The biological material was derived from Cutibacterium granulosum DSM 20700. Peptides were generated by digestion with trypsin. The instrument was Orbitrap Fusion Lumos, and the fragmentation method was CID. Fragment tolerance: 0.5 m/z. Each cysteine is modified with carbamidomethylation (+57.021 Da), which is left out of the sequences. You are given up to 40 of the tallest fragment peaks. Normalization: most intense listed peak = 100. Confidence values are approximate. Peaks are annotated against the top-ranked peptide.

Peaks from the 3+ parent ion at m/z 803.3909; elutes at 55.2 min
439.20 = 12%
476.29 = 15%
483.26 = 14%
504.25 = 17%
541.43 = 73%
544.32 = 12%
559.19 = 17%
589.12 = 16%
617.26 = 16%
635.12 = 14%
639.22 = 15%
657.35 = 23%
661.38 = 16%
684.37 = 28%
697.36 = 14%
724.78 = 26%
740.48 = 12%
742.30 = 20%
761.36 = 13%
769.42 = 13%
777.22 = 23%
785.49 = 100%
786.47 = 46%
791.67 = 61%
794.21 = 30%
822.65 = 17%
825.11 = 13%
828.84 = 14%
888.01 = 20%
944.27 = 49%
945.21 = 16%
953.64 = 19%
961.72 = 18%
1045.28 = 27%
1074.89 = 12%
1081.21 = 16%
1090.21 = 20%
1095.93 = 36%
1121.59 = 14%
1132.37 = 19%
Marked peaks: y_4 = 504.25, y_7 +HSG = 785.49, y_11++ = 559.19, y_18++ = 944.27, y_20++ +TT = 1045.28, y_21++ +T = 1095.93, y_5-NH3 = 544.32, b_6-H2O = 617.26, a_10 = 1121.59, y_7 M+1 = 786.47
Proposed peptides:
- FATTTLNVWDAATGSSHSGEISR, probability 0.90
PTMs: none
Error: +4.3 ppm
Matched intensity: 35%
Source protein: Probable endolytic peptidoglycan transglycosylase RlpA (rlpA, U1FE69)
Position in protein: 420-442
Measured neutral mass: 2407.151 Da